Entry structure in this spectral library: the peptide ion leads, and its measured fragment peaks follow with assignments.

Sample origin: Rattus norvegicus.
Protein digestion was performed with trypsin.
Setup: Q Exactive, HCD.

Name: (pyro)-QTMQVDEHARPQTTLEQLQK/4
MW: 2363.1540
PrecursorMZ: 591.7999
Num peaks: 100
140.070 9
147.113 42 y1
149.074 6
167.094 10
169.097 25
169.133 16
173.129 6
184.108 20
185.092 9 a2
194.093 8
197.129 7
200.140 6
212.103 23
213.088 8 b2
215.139 7
217.137 18
239.151 9
240.098 8
240.134 17
242.150 14
243.134 7
250.119 9
257.161 22 y2-H2O
258.144 51 y2-NH3
260.107 18
267.109 8
275.172 21 y2
276.154 14
300.102 7
316.166 22
326.113 10 b3-H2O
343.143 10
344.131 7 b3
367.209 30
371.195 8 int LEQ
388.256 15 y3
395.204 26
417.212 7
423.223 33
443.212 7
445.207 43
463.221 12
471.201 35
472.195 11
494.260 12
499.287 8 y4-NH3
516.315 15 y4
517.287 19 y13+++
529.917 9
530.250 12
531.289 7
535.918 9
536.253 10 b14+++
542.280 6
554.297 12
560.300 13 y14+++
570.271 15
573.299 12
573.615 8
574.294 7
578.272 7
587.295 20 precursor-H2O++++
587.543 14 precursor-NH3++++
598.642 13 y15+++
616.629 15
627.346 8 y5-H2O
631.665 17 y16+++
645.357 33 y5
668.359 11
668.676 25
671.373 7 y11++
685.296 59
702.332 7
706.687 7
706.896 34 y12++
744.854 7
752.853 7
753.365 9
758.441 24 y6
767.376 14
775.426 21 y13++
781.355 7
786.352 8
788.408 100
794.383 9
794.872 11
803.377 13
814.339 22
826.377 7
839.944 8 y14++
840.456 7
859.482 9 y7
859.917 15
889.486 7
897.465 18 y15++
924.438 30
940.422 33
946.993 8 y16++
988.468 24
1071.458 13
Estimated probability: 0.90

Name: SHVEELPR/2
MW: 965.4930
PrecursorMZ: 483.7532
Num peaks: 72
143.118 34
146.062 8
147.113 59
157.133 24
158.092 16 y1-NH3
166.061 11
169.097 7
171.112 18
175.119 65 y1
178.065 15
183.113 37
185.165 13
186.124 14
190.053 7
197.104 12 a2
197.129 10
201.123 45
203.222 6
204.135 35
208.071 10
209.140 9
211.107 7
214.156 8
218.150 23
223.156 8
225.099 69 b2
227.105 7 b4++
229.119 12
237.134 10
242.187 8
246.128 33
247.182 7
249.161 7
251.150 28
255.145 11 y2-NH3
257.097 32
257.161 21
258.145 7
272.071 10
272.171 12 y2
274.122 72
275.209 10
289.096 24
291.166 55
298.140 12
300.803 8
324.167 12 b3
350.220 7
385.153 12
401.630 7
402.179 30
419.229 16
426.685 8
449.651 6
451.197 80
551.352 8
564.281 70
567.288 8
578.120 7
643.344 31 y5
652.403 7
674.327 23
675.310 85
681.324 10
692.336 100
739.427 30
742.407 48 y6
796.341 28
797.323 7
829.423 13
852.369 89
867.381 26
Estimated probability: 0.95

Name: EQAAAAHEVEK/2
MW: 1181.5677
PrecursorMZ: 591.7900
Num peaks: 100
143.082 4 int AA
147.077 13
147.113 34 y1
147.809 12
147.826 6
158.092 18
159.077 9
159.092 13
175.119 100
175.136 4
183.150 4
186.124 6
204.136 10
209.103 4 int AH
212.104 14
214.119 4 int AAA
218.150 5
223.072 8
228.173 4
230.114 4 a2
232.140 4
234.146 10
240.098 60 b2-H2O
240.131 6
241.082 13 b2-NH3
244.131 4
246.181 5
248.162 4
256.167 5
258.110 26 b2
258.145 24 y2-H2O
259.093 5
269.125 8
276.101 3
276.157 14 y2
283.141 11
287.136 13
288.119 6
298.118 5
300.818 4
304.161 70
311.135 54 b3-H2O
317.219 5
327.164 4
329.146 7 b3
333.192 9
338.143 5 int AHE
347.140 4
347.182 5
354.177 5
355.161 4
366.175 4 int HEV
375.223 8 y3
382.174 13 b4-H2O
390.213 6
392.206 4 y7++
398.167 9
400.266 5
403.232 7
409.182 7 int AAHE
416.180 4
417.161 5
453.210 5 b5-H2O
458.257 4
461.283 5
462.286 13
463.242 4 y9++
476.274 5
486.261 4 y4-H2O
495.219 4 int HEVE
504.264 15 y4
508.250 4
527.267 7 y10++
528.312 31
551.258 9
556.301 4
561.263 5
573.313 30
573.785 4
574.238 72
579.294 7
582.787 12 precursor-H2O++
641.323 20 y5
650.326 8
694.352 4 y6-H2O
708.333 5
712.360 29 y6
741.352 16
779.371 5
783.399 34 y7
790.342 5 b8-H2O
854.434 27 y8
855.451 8
856.381 4
889.427 5 b9-H2O
907.455 6 y9-H2O
925.471 52 y9
955.449 13
1018.460 5 b10-H2O
1036.482 6 b10
Estimated probability: 0.99

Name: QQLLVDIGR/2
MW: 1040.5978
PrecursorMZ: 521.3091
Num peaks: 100
141.102 7
143.118 10 int IG-CO
146.092 18
147.113 27
155.081 33
157.134 7
158.093 12 y1-NH3
159.092 6
166.062 8
169.133 22
171.078 5
171.114 5 int IG
172.108 6
173.129 17
175.119 50 y1
183.150 12
185.165 9 int LV-CO
187.145 7
195.088 12
197.129 6
199.182 10 int LL-CO
201.123 16
204.135 10
209.105 8
211.119 24
211.144 11
212.103 11
213.160 6 int LV
215.115 8 y2-NH3
217.137 16
219.116 5
223.156 6
226.118 38
226.155 8
227.176 5 int LL
232.141 14 y2
233.134 7
233.166 14
239.114 50 b2-H2O
240.097 54 b2-NH3
245.132 6
251.121 10
251.150 7
252.110 9
254.150 6
257.122 17 b2
261.159 8
266.162 7
268.107 7
272.173 6
284.168 7
285.134 10
288.203 5
300.812 9
311.207 10
317.218 5
322.187 5
324.128 19
325.187 18
328.191 9 y6-NH3++
339.203 12
345.224 100 y3
345.269 6
352.198 14 b3-H2O
353.182 53 b3-NH3
355.210 5
370.209 7 b3
395.205 6
423.192 16
454.277 6
460.250 63 y4
465.277 5 b4-H2O
492.262 9
503.788 7
512.301 38 precursor-H2O++
524.274 11
545.342 9
550.271 6
559.321 84 y5
605.353 6
639.309 10
652.298 6
662.328 11
663.358 8
664.347 6
672.405 70 y6
674.386 12
679.375 16 b6-H2O
720.374 6
722.346 13
732.397 5
763.406 12
780.351 5
785.488 76 y7
787.469 14
807.409 23
835.419 5
896.531 6
920.497 9
1021.539 7
Estimated probability: 0.99

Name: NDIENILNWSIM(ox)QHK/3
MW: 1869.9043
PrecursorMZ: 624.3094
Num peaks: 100
141.102 17
143.045 9
146.097 18
147.113 56 y1
153.102 7
155.082 8
155.119 10
157.061 8
159.079 7
159.091 33 immonium W
167.046 11
169.098 18
169.134 8
171.113 9
173.129 22
175.120 21
180.103 16
183.114 6
183.150 13
184.072 36
185.056 25
185.130 9
185.165 17
187.072 8
199.072 7
199.182 16
200.139 31
201.106 10
201.125 19
202.083 36 a2
203.121 11
213.052 14 b2-NH3
213.161 17
215.140 7
217.083 7
217.137 8
219.149 7
226.084 18
227.177 8
228.135 31
229.099 8
229.121 8
230.077 75 b2
243.135 16
244.093 63
259.180 26
263.103 9
266.161 8 y2-H2O
280.129 6
281.114 9
284.125 8
284.171 14 y2
287.175 100
291.792 6
298.141 8
300.796 19
309.111 6
311.173 12
315.170 72 a3
320.124 26
339.169 15 int IEN-H2O
341.219 14 int NIL
343.161 29 b3
357.177 43 int IEN
386.165 7
395.205 7 y3-NH3
419.194 6
470.266 9
472.205 12 b4
482.193 7
559.271 18 y4
560.259 7
610.344 14
611.336 7
672.352 11 y5
673.847 6
695.387 12 y6-CH4SO
730.396 9
739.391 9
757.406 10
759.382 43 y6
780.425 8
794.416 7 b7-H2O
876.437 8
881.456 12 y7-CH4SO
904.482 9
907.485 8
945.453 28 y7
946.468 15
977.531 6
995.510 22 y8-CH4SO
1005.480 8
1034.552 8
1042.503 13
1059.500 41 y8
1108.596 12 y9-CH4SO
1134.539 9
1172.584 29 y9
1184.594 8
1247.618 9
Estimated probability: 0.99